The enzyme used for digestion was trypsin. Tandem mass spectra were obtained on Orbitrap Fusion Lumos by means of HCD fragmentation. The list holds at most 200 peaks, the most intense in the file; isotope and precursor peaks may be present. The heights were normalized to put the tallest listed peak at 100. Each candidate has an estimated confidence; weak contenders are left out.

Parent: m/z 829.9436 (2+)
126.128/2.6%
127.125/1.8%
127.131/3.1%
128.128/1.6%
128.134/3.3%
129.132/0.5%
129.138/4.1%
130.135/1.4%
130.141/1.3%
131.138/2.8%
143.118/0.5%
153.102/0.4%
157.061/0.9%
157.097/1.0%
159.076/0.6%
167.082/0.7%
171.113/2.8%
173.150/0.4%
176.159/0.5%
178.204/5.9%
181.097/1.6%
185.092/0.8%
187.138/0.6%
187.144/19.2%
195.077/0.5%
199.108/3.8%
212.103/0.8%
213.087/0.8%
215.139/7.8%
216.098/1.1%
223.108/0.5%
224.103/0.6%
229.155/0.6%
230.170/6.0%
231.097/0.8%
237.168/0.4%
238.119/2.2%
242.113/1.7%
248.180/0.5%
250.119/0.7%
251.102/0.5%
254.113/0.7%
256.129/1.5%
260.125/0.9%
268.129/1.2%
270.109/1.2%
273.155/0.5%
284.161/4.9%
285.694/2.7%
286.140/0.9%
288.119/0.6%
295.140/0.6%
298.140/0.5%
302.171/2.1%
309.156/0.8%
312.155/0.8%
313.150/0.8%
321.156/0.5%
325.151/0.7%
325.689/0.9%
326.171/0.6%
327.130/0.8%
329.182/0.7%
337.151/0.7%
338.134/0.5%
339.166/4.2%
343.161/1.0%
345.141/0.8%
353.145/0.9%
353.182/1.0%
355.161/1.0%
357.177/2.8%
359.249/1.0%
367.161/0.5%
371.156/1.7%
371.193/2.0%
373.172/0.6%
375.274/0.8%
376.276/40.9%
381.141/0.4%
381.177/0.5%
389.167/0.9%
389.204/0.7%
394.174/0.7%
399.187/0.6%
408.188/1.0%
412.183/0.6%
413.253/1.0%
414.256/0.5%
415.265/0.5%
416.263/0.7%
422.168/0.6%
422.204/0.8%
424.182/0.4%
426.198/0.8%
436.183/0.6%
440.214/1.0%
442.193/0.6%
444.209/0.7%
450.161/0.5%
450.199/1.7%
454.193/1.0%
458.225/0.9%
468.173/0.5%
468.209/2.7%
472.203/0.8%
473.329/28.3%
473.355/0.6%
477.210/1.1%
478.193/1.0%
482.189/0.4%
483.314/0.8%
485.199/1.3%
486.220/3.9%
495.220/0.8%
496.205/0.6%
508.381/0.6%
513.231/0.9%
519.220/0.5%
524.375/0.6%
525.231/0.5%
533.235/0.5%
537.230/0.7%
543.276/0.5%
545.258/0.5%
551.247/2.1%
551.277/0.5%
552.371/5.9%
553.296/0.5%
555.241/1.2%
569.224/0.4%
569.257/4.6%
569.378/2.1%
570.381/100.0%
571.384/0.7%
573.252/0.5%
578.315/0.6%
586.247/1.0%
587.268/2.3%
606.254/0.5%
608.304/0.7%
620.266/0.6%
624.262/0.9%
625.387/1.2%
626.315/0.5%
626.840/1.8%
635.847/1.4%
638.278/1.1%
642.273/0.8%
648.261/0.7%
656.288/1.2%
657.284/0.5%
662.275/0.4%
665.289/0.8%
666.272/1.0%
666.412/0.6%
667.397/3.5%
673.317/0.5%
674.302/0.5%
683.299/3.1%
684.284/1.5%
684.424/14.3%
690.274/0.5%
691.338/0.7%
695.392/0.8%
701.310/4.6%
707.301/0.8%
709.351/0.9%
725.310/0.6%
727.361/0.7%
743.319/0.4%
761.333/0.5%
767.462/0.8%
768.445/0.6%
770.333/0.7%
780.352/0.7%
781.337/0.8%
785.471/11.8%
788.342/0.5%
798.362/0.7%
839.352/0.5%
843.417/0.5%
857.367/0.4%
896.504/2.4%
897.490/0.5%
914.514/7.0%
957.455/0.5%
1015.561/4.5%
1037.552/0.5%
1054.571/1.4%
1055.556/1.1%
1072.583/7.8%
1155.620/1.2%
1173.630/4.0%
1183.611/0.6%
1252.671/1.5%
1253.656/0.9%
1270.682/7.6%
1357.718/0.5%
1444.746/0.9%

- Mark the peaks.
  m/z 376.276: y1 +K[TMT6plex]
m/z 473.329: y2 +P
m/z 570.381: y3 +P
m/z 684.424: y4 +N
m/z 785.471: y5 +T
m/z 914.514: y6 +E
m/z 1015.561: y7 +T
m/z 1072.583: y8 +G
m/z 1173.630: y9 +T
m/z 1270.682: y10 +P
m/z 635.847: y10 2+
m/z 1357.718: y11 +S
m/z 1444.746: y12 +S
m/z 215.139: b2 +TL
m/z 302.171: b3 +S
m/z 389.204: b4 +S
m/z 359.249: y1-NH3
m/z 552.371: y3-H2O
m/z 666.412: y4-H2O
m/z 667.397: y4-NH3
m/z 767.462: y5-H2O
m/z 768.445: y5-NH3
m/z 896.504: y6-H2O
m/z 897.490: y6-NH3
m/z 1054.571: y8-H2O
m/z 1055.556: y8-NH3
m/z 1155.620: y9-H2O
m/z 578.315: y9-H2O 2+
m/z 1252.671: y10-H2O
m/z 1253.656: y10-NH3
m/z 626.840: y10-H2O 2+
m/z 284.161: b3-H2O
m/z 371.193: b4-H2O
m/z 626.315: b7-H2O
m/z 727.361: b8-H2O
m/z 957.455: b10-H2O
m/z 187.144: a2
m/z 157.097: int(SP-CO)
m/z 159.076: int(TG)
m/z 167.082: int(SP-H2O)
m/z 171.113: int(PT-CO)
m/z 181.097: int(PT-H2O)
m/z 185.092: int(SP)
m/z 199.108: int(PT)
m/z 212.103: int(NP)
m/z 213.087: int(TE-H2O)
m/z 216.098: int(TN)
m/z 231.097: int(TE)
m/z 238.119: int(PTG-H2O)
m/z 242.113: int(TGT-H2O)
m/z 256.129: int(PTG)
m/z 260.125: int(TGT)
m/z 268.129: int(SPT-H2O)
m/z 270.109: int(GTE-H2O)
m/z 286.140: int(SPT)
m/z 288.119: int(GTE)
m/z 295.140: int(TNP-H2O)
m/z 309.156: int(NPP)
m/z 313.150: int(TNP)
m/z 327.130: int(ETN-H2O)
m/z 343.161: int(SPTG)
m/z 345.141: int(ETN)
m/z 357.177: int(PTGT)
m/z 373.172: int(SSPT)
m/z 389.167: int(TGTE)
m/z 442.193: int(ETNP)
m/z 486.220: int(PTGTE)
m/z 587.268: int(PTGTET)
m/z 230.170: cleaved tag
m/z 126.128: tag reporter
m/z 127.125: tag reporter
m/z 127.131: tag reporter
m/z 128.128: tag reporter
m/z 128.134: tag reporter
m/z 129.132: tag reporter
m/z 129.138: tag reporter
m/z 130.135: tag reporter
m/z 130.141: tag reporter
m/z 131.138: tag reporter
m/z 571.384: y3 iso1

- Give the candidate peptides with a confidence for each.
  TLSSPTGTETNPPK[TMT6plex] (confidence 99%)

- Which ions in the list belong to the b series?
  b2, b3 and b4.

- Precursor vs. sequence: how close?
  Taking 829.9436 as the calculated m/z, the error equals 0.0 ppm.